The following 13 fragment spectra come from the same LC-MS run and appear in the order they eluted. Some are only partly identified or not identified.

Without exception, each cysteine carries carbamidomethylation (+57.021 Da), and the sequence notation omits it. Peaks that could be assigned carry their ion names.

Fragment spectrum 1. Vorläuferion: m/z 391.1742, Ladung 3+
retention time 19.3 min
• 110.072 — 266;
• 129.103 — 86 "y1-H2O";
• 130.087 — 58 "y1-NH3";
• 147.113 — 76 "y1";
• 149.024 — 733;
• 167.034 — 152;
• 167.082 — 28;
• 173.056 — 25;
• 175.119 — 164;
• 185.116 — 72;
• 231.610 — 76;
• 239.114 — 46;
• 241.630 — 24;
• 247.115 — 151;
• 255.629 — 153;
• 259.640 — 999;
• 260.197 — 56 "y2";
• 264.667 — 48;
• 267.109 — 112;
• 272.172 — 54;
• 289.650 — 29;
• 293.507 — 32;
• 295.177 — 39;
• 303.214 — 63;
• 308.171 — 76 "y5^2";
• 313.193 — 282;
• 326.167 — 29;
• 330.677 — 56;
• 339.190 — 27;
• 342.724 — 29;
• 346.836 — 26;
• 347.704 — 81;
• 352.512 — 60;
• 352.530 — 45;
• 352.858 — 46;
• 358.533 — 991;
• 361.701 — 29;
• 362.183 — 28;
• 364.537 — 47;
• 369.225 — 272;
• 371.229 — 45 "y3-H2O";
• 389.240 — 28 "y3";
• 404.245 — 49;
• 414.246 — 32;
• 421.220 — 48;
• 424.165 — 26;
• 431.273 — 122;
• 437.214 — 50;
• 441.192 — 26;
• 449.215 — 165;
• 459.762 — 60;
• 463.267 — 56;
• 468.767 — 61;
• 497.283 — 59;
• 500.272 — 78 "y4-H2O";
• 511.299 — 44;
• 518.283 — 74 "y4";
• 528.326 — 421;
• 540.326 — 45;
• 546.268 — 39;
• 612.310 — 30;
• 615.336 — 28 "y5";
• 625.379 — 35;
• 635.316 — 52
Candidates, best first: {"KCST[Phospho]PEEIK": "weak", "KCS[Phospho]TPEEIK": "weak"}
Too few site-determining ions to place the modification firmly.

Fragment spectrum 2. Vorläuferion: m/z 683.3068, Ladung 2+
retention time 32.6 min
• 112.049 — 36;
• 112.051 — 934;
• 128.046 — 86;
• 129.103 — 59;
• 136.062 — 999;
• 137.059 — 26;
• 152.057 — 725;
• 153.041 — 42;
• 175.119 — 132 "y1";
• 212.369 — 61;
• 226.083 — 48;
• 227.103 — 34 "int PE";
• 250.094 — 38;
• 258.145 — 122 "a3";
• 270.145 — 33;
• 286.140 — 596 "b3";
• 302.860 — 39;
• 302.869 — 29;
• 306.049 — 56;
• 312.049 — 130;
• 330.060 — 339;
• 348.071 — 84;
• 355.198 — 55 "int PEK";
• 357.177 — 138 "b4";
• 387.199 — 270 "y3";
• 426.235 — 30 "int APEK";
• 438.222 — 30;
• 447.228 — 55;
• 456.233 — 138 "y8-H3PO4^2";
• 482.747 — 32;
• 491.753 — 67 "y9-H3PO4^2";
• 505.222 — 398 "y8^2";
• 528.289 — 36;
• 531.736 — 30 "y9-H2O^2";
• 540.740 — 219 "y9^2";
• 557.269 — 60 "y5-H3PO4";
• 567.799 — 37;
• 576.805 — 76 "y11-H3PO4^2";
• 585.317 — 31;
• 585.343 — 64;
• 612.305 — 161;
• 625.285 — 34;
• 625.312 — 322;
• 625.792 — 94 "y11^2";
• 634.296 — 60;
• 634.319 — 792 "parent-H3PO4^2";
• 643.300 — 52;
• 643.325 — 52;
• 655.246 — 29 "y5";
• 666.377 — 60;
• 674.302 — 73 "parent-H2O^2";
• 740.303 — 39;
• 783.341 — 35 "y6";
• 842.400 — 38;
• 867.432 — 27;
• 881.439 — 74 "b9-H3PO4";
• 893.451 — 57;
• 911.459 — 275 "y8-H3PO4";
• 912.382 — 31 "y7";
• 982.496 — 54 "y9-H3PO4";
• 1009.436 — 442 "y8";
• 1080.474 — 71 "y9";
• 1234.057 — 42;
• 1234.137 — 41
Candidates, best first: {"DGLAPEKTS[Phospho]PDR": "moderate", "DGLAPEKT[Phospho]SPDR": "very weak"}
Too few site-determining ions to place the modification firmly.

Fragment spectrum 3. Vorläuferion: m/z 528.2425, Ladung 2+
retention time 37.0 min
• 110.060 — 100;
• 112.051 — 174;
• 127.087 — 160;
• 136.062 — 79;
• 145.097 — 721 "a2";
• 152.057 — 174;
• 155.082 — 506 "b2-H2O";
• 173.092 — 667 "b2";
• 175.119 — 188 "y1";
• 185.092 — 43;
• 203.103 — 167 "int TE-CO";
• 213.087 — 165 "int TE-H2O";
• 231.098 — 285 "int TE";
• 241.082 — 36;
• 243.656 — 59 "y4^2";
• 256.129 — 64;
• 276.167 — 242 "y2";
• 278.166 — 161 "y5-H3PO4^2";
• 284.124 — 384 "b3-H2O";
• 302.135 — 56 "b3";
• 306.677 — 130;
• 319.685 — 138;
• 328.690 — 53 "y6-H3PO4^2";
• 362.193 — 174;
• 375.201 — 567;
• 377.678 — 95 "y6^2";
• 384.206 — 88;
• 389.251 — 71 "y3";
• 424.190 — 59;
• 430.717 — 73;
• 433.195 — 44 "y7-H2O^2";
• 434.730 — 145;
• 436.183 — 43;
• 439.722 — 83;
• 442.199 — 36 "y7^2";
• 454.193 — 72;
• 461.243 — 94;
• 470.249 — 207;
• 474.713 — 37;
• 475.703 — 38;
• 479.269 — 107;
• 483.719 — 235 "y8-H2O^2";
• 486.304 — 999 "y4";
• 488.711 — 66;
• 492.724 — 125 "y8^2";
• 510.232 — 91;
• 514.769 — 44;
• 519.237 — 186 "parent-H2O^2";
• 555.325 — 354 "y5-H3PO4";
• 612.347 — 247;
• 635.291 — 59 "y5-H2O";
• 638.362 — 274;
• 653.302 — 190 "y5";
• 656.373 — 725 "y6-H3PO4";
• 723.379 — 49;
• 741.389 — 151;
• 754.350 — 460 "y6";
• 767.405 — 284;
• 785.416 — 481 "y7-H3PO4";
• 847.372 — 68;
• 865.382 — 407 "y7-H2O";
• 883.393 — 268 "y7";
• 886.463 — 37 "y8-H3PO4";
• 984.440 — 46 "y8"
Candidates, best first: {"ATETS[Phospho]PLTR": "very strong"}

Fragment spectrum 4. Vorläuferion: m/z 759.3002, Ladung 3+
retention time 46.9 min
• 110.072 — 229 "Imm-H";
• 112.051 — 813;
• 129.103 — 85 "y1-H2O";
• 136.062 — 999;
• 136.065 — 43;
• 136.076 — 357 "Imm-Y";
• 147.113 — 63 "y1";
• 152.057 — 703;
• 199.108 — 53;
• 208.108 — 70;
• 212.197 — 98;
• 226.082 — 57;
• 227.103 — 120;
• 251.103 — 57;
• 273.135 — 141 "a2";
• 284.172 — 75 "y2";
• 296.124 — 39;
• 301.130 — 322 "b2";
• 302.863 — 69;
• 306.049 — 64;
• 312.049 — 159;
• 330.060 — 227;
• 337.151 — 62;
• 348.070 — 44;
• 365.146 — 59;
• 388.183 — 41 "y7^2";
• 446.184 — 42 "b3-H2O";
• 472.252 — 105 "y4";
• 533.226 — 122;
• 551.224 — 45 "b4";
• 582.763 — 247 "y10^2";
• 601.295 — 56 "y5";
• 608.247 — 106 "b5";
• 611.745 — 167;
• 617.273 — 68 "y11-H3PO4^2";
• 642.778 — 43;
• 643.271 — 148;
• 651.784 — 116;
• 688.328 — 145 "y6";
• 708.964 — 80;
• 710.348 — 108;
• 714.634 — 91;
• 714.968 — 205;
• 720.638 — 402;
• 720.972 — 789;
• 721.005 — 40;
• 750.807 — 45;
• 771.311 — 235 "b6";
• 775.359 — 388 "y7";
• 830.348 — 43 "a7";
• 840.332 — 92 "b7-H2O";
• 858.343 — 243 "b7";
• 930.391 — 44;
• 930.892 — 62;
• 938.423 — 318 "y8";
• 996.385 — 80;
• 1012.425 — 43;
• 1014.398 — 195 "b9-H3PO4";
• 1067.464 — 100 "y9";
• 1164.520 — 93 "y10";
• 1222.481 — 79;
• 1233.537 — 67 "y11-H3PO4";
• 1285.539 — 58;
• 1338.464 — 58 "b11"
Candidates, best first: {"HYYSGYSSS[Phospho]PEYSSESTHK": "strong"}

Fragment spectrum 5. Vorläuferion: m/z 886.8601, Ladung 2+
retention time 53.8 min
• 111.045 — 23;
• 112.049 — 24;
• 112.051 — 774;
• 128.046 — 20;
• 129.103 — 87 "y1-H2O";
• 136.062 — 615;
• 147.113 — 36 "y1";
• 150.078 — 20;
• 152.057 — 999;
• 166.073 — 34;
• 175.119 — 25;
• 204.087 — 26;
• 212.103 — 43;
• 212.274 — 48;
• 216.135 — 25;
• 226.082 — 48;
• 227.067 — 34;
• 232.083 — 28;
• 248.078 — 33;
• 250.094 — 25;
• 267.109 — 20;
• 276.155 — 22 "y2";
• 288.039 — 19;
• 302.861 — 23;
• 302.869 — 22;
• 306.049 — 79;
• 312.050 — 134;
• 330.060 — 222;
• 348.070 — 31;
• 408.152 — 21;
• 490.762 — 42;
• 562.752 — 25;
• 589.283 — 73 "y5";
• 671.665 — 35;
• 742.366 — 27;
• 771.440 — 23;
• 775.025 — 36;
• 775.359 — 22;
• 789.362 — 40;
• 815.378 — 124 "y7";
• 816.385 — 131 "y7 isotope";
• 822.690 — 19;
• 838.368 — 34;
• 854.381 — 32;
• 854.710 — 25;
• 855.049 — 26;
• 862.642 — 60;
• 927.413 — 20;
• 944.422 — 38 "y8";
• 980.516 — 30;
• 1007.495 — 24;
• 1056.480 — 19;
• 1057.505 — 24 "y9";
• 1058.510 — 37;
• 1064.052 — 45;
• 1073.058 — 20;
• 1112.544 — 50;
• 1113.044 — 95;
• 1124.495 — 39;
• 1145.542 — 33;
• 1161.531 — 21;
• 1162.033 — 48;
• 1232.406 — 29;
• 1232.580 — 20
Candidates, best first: {"EGSTS[Phospho]SSLEPEPDTEK": "very weak", "EGSTSSS[Phospho]LEPEPDTEK": "very weak", "EGSTSS[Phospho]SLEPEPDTEK": "very weak", "EGST[Phospho]SSSLEPEPDTEK": "very weak"}
Too few site-determining ions to place the modification firmly.

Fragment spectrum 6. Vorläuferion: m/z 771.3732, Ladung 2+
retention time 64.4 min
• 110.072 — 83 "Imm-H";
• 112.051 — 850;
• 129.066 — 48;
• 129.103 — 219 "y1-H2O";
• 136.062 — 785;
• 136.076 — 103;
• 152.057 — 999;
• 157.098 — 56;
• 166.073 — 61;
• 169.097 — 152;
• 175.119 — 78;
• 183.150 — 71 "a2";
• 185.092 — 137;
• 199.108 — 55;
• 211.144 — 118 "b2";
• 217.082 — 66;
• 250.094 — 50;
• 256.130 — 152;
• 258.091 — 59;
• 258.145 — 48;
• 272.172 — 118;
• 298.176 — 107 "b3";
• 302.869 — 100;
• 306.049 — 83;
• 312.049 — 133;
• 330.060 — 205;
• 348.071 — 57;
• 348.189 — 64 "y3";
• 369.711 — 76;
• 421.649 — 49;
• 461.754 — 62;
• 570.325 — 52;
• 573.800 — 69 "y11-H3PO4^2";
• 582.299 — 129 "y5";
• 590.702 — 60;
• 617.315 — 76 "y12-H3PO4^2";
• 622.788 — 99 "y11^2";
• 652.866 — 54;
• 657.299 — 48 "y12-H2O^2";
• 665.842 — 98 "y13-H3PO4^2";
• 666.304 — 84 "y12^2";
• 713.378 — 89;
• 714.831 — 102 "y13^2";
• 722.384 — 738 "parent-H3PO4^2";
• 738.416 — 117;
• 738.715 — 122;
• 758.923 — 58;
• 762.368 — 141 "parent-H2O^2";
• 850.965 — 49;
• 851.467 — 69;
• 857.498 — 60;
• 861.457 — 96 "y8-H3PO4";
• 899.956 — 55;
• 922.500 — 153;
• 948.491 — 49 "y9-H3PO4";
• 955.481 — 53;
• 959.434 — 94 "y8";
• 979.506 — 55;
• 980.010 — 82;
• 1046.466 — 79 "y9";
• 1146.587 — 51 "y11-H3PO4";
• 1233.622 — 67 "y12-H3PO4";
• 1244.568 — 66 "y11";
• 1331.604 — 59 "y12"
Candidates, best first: {"LPSPTSPLS[Phospho]PHSNK": "very strong"}

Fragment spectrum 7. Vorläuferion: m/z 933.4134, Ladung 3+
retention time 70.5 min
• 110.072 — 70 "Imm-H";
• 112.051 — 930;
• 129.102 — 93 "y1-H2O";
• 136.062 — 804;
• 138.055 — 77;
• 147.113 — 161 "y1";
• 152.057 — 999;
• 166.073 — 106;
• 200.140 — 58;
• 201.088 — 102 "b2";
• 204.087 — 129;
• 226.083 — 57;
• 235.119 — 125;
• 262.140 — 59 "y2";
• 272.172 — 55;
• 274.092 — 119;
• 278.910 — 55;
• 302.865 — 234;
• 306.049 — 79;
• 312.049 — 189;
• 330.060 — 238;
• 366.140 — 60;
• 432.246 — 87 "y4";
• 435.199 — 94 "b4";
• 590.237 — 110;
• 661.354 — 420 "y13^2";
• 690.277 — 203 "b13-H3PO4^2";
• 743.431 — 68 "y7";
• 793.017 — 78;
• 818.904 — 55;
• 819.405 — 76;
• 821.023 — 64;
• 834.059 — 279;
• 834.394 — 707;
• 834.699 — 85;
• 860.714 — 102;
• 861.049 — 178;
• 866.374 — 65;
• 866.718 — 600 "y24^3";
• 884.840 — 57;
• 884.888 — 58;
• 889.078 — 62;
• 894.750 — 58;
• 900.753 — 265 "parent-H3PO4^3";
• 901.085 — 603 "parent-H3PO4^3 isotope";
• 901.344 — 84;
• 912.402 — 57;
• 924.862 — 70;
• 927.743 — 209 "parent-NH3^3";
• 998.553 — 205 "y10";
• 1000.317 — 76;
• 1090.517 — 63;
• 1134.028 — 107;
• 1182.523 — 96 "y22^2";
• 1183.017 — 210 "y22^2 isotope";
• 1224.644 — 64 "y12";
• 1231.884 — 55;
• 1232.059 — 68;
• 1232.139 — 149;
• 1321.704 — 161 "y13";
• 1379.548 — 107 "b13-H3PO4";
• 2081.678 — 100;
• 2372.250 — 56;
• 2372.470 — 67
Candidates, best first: {"AEPHSEDDSRDAS[Phospho]PPEPASPTIGLDK": "moderate", "AEPHS[Phospho]EDDSRDASPPEPASPTIGLDK": "very weak", "AEPHSEDDS[Phospho]RDASPPEPASPTIGLDK": "very weak"}
Too few site-determining ions to place the modification firmly.

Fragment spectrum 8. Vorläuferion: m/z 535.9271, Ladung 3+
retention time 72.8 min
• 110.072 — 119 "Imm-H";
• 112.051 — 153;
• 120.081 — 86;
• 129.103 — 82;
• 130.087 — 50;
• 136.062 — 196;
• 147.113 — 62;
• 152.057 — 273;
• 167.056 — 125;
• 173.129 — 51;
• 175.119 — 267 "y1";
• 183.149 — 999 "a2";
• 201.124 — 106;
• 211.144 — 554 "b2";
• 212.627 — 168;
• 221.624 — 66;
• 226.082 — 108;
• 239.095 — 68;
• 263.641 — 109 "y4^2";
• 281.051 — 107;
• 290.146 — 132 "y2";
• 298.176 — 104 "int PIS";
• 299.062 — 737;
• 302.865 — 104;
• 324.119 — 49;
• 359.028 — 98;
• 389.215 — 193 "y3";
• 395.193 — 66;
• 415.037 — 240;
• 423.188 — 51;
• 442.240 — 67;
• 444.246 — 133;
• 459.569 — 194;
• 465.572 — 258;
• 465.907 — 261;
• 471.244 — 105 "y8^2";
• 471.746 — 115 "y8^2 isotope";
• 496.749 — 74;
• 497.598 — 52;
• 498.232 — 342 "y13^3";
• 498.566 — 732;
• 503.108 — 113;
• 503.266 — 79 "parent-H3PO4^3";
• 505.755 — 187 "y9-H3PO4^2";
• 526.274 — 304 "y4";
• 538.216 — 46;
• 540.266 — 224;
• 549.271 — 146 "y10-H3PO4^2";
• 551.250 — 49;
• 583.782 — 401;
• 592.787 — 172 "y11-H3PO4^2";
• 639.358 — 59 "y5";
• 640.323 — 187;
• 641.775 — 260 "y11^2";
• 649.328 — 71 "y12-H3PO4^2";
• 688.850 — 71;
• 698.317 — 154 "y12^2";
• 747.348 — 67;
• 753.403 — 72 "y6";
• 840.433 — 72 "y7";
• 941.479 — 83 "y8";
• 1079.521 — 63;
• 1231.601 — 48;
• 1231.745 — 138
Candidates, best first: {"LPISSS[Phospho]TSNLHVDR": "strong", "LPISS[Phospho]STSNLHVDR": "very weak"}
Too few site-determining ions to place the modification firmly.

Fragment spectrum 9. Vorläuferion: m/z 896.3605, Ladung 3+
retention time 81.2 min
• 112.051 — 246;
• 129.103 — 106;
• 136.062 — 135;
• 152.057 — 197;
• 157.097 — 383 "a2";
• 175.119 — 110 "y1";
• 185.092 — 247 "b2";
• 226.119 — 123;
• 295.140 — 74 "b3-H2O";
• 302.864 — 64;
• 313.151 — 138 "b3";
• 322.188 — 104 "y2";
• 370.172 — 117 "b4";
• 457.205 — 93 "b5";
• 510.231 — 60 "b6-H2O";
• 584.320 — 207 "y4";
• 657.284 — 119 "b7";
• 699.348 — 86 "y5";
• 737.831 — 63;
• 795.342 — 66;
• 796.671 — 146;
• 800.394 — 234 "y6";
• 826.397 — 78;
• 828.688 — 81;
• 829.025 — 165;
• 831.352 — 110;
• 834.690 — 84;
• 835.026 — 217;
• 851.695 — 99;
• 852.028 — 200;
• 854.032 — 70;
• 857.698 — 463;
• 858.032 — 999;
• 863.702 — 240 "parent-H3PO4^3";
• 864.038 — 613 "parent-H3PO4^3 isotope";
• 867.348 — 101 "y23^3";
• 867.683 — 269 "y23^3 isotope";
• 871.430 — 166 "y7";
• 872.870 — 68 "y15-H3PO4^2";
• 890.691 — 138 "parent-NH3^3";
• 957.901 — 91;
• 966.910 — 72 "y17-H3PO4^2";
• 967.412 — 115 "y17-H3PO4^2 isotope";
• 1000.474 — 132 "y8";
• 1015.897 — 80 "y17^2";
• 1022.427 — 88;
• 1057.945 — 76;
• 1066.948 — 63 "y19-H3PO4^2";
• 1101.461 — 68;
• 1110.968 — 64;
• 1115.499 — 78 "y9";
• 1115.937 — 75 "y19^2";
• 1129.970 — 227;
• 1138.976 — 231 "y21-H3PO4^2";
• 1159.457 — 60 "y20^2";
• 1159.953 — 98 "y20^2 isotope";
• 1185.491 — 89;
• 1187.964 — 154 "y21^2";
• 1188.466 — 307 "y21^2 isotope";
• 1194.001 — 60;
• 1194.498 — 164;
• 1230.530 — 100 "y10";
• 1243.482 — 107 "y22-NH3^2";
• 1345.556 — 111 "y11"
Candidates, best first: {"SPQGSAESTSS[Phospho]DKDDDEATDYVFR": "weak", "SPQGSAESTS[Phospho]SDKDDDEATDYVFR": "weak"}
Too few site-determining ions to place the modification firmly.

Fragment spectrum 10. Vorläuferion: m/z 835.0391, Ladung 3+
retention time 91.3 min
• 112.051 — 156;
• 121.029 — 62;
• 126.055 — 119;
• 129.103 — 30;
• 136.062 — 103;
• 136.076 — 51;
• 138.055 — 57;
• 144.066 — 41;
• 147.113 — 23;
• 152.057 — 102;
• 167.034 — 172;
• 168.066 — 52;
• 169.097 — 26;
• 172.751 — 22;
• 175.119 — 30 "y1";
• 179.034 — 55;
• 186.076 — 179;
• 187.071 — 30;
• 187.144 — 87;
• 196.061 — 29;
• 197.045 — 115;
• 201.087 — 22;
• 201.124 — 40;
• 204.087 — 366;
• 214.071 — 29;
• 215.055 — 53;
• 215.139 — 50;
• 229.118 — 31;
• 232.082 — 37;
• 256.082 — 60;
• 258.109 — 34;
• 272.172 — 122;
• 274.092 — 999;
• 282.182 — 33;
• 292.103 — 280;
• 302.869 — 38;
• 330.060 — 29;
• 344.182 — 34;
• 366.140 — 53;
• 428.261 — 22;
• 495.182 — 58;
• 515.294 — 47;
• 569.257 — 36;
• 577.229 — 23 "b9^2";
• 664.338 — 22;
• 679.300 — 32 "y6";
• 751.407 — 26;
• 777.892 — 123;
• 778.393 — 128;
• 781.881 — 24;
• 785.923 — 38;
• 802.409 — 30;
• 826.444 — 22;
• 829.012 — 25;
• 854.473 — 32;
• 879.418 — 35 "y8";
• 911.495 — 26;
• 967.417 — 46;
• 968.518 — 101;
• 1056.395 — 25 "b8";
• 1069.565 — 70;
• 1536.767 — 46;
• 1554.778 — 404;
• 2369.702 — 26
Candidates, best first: {"RHSFMS[Phospho]TEPLSAEASLSSDSQR": "very weak", "RHS[Phospho]FMSTEPLSAEASLSSDSQR": "very weak", "RHSFMST[Phospho]EPLSAEASLSSDSQR": "very weak"}
Too few site-determining ions to place the modification firmly.

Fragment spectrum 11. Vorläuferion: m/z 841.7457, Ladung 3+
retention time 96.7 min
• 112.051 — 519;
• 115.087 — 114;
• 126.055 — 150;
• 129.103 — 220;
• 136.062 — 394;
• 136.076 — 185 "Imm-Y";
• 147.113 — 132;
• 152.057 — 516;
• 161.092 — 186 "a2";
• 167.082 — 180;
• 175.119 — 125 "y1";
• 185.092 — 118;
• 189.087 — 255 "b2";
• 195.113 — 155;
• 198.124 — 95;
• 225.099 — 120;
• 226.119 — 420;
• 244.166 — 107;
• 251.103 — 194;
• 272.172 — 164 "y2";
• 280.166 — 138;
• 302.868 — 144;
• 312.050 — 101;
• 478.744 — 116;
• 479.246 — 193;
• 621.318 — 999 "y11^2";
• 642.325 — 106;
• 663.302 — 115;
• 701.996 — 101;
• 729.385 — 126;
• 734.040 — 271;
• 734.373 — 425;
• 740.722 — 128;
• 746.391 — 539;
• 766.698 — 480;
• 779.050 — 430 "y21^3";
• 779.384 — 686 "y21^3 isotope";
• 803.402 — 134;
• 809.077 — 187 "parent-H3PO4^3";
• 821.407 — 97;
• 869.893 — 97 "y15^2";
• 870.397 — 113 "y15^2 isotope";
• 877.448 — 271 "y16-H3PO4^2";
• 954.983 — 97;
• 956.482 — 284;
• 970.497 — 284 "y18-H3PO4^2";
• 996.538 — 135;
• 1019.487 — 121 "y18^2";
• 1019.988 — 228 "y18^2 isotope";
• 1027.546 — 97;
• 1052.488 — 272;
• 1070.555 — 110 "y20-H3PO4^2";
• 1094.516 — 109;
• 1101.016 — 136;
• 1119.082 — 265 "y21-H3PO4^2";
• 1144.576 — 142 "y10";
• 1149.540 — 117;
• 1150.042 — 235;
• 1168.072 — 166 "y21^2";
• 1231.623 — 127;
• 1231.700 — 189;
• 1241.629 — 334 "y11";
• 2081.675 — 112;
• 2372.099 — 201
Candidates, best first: {"STPSLSVLS[Phospho]DSKPPPSTYQQAPR": "weak", "STPSLSVLSDS[Phospho]KPPPSTYQQAPR": "very weak"}
Too few site-determining ions to place the modification firmly.

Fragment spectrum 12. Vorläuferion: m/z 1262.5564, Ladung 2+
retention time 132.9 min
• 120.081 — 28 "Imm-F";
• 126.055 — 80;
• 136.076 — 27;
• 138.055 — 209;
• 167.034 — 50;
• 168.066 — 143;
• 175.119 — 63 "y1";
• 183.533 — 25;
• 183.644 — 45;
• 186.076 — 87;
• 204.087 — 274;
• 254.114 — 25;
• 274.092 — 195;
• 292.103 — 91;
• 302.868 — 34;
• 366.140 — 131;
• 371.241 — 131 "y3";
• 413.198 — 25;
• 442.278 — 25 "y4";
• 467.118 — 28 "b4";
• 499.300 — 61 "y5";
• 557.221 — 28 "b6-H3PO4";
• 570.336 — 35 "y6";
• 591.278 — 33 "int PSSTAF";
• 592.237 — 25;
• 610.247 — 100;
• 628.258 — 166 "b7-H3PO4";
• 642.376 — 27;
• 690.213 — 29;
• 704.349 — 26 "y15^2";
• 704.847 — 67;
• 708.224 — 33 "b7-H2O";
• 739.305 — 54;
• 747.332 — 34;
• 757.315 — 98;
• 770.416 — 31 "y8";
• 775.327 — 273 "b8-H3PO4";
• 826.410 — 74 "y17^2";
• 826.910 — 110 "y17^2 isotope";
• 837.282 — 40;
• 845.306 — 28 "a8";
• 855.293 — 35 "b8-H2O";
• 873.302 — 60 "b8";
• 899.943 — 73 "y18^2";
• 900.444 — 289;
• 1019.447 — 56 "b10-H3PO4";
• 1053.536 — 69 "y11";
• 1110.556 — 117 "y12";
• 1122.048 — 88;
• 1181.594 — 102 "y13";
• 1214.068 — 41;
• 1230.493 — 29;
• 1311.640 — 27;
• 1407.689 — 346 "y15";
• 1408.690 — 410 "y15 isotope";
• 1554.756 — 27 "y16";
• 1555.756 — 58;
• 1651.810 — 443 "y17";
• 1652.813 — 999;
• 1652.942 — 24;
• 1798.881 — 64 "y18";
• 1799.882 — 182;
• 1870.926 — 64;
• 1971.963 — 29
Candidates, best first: {"DS[Phospho]PSSTAFPFPEAGPGEEAAGAPVR": "moderate", "DSPS[Phospho]STAFPFPEAGPGEEAAGAPVR": "very weak"}
Too few site-determining ions to place the modification firmly.

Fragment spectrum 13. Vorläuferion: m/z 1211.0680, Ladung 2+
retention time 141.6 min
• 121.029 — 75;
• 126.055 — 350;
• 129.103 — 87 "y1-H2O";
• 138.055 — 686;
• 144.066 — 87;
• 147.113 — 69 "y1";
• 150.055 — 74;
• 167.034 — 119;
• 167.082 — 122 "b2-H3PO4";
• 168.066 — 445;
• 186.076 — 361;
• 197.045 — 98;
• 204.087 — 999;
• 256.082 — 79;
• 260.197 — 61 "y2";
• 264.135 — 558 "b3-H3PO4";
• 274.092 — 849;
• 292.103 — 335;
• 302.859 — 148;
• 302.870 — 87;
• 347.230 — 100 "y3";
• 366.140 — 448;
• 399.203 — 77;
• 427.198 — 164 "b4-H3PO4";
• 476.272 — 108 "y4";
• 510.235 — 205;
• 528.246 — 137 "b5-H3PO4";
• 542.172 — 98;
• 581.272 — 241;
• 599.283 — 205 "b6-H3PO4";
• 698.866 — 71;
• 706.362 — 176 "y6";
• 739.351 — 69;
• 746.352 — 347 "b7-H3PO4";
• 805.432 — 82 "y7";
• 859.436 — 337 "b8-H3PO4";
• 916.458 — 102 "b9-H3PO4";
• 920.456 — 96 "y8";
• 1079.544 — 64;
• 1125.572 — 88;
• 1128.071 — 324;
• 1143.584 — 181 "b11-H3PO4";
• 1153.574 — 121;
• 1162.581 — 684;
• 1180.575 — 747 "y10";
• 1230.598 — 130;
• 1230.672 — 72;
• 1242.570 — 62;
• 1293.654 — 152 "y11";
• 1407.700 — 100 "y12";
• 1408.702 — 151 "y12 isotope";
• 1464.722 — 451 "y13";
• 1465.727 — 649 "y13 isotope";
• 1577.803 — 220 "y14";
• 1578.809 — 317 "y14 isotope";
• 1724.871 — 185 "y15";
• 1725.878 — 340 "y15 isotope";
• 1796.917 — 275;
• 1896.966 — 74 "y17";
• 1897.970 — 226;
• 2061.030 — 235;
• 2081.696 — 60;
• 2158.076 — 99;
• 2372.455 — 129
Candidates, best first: {"S[Phospho]PPYTAFLGNLPYDVTEESIK": "very strong"}

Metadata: Organism(s): Homo sapiens. Proteins were proteolysed with trypsin. Tandem mass spectra were obtained on Q Exactive HF by means of HCD fragmentation.